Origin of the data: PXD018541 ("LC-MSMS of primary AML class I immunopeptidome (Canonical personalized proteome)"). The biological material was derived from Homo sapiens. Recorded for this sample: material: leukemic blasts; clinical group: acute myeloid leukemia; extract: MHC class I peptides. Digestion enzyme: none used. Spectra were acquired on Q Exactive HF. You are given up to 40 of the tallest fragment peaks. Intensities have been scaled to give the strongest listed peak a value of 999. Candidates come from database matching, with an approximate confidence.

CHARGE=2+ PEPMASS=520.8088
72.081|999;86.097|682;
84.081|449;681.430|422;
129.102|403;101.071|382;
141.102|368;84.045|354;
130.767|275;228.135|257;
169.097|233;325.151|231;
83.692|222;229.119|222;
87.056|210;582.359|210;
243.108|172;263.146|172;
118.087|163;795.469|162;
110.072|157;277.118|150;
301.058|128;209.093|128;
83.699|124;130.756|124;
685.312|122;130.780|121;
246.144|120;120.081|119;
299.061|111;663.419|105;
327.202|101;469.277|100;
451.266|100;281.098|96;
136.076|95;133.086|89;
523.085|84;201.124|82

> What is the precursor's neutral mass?
The calculation (m/z − 1.00728) × 2 returns 1039.603 Da.

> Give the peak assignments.
72.081 imm(V), 84.045 imm(Q-NH3), 84.081 imm(K-NH3), 86.097 imm(L/I), 87.056 imm(N), 101.071 imm(Q), 118.087 y1, 141.102 a2, 169.097 b2, 228.135 y2-H2O, 229.119 y2-NH3, 243.108 int. NQ, 246.144 y2, 327.202 int. PTK, 451.266 b5-H2O, 469.277 b5, 582.359 b6, 663.419 b7-H2O, 681.430 b7, 795.469 b8

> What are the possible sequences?
#1 APTKALVNQV: 0.99

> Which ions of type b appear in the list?
b2, b5, b6, b7 and b8.

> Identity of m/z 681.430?
m/z: 681.430 | Ion: b7 | Description: the first 7 residues (APTKALV), charge 1+

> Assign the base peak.
What appears at m/z 72.081 is imm(V), namely the immonium ion of valine.